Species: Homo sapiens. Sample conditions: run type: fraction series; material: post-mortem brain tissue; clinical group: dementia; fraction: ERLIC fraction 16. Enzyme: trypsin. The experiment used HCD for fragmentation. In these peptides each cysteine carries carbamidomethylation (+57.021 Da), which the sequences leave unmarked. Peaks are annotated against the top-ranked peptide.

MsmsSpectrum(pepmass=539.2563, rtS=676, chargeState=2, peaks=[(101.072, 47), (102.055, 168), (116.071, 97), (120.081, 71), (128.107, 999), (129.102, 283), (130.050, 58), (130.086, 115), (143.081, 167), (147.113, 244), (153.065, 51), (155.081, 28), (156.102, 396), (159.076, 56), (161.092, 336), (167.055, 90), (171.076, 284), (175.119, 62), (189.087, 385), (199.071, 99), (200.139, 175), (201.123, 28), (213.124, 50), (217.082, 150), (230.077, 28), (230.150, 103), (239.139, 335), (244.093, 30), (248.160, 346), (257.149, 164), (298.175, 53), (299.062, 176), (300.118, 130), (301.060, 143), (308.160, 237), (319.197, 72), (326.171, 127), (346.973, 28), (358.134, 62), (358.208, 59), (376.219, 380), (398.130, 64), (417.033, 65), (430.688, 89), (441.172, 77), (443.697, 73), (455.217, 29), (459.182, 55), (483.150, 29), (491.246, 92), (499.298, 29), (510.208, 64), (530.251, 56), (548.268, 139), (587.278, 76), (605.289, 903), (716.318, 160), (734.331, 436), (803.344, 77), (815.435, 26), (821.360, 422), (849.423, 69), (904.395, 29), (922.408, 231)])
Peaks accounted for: {"y1": 147.113, "y2": 248.160, "y3": 319.197, "y4": 376.219, "y5": 491.246, "y6": 548.268, "y7": 605.289, "y8": 734.331, "y9": 821.360, "y10": 922.408, "b1": 156.102, "b2": 257.149, "b5": 530.251, "y1-H2O": 129.102, "y1-NH3": 130.086, "y2-H2O": 230.150, "y4-H2O": 358.208, "y8-H2O": 716.318, "y10-H2O": 904.395, "b2-H2O": 239.139, "b3-H2O": 326.171, "b4-H2O": 455.217, "a1": 128.107, "int TS-CO": 161.092, "int TS-H2O": 171.076, "int TS": 189.087, "int SE-H2O": 199.071, "int SE": 217.082, "int GGD": 230.077, "int EGG": 244.093, "E immonium": 102.055}
Plausible peptides: {"[+42.0106]-ITSEGGDGATK": "very high, 99%"}
Chemical formula: C43H72N12O20
Calculated mass: 1076.4986 Da
Precursor mass error: -0.5 ppm
Intensity explained: 75%
Protein: Neurofilament medium polypeptide (NEFM, P07197)
Taxon: Homo sapiens
Residues the ladder does not order: none